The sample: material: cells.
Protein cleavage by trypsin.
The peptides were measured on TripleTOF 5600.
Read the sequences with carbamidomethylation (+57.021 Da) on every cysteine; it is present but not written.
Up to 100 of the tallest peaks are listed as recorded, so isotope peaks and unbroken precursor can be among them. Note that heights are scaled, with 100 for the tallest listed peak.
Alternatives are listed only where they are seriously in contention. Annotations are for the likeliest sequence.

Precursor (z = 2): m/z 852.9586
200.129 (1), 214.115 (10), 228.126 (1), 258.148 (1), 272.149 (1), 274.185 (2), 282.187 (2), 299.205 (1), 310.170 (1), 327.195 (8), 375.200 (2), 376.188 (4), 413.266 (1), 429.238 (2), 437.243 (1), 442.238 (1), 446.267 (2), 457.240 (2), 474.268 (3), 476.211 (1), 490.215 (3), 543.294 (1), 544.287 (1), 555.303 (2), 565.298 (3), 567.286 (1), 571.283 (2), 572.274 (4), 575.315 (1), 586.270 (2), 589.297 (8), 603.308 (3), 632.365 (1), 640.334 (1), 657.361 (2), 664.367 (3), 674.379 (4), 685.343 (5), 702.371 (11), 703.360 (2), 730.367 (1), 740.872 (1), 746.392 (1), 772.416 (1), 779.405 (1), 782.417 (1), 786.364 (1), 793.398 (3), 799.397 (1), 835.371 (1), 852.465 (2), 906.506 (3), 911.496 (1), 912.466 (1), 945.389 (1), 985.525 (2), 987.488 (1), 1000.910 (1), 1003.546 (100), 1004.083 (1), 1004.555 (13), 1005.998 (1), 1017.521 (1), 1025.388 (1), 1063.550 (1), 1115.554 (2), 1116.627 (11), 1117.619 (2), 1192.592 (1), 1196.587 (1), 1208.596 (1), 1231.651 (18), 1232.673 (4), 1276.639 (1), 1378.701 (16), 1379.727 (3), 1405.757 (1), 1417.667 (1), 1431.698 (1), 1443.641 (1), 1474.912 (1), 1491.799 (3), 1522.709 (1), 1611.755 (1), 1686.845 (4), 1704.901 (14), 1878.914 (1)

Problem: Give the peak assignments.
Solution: y2+ +VR at 274.185 | y3+ +Y at 437.243 | y4+ +Q at 565.298 | y5+ +V at 664.367 | y6+ +E at 793.398 | y7+ +L at 906.506 | y8+ +P at 1003.546 | y9+ +I at 1116.627 | y10+ +D at 1231.651 | y11+ +F at 1378.701 | y12+ +L at 1491.799 | y12++ at 746.392 | b2+ +VN at 214.115 | b3+ +L at 327.195 | b4+ +F at 474.268 | b5+ +D at 589.297 | b6+ +I at 702.371 | b7+ +P at 799.397 | b12+ at 1431.698 | y8-H2O+ at 985.525 | b3-NH3+ at 310.170 | b4-NH3+ at 457.240 | b5-H2O+ at 571.283 | b5-NH3+ at 572.274 | b6-NH3+ at 685.343 | b7-NH3+ at 782.417 | a3+ at 299.205 | a4+ at 446.267 | a6+ at 674.379 | prec+ at 1704.901 | int. NL at 228.126 | int. NLF at 375.200 | int. NLFD at 490.215 | int. PLEVQY at 730.367 | y8+ isotope at 1004.555 | y9+ isotope at 1117.619 | y10+ isotope at 1232.673 | y11+ isotope at 1379.727

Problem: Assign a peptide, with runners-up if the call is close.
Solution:
#1 VNLFDIPLEVQYVR - confident, 99%

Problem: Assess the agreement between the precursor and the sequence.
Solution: The error is -12.9 ppm relative to the theoretical m/z of 852.9696.

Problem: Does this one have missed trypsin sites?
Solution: The peptide contains none.

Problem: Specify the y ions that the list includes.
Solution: y2, y3, y4, y5, y6, y7, y8, y9, y10, y11 and y12.

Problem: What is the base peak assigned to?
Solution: m/z 1003.546 is y8+: the last 8 residues (PLEVQYVR), charge 1+.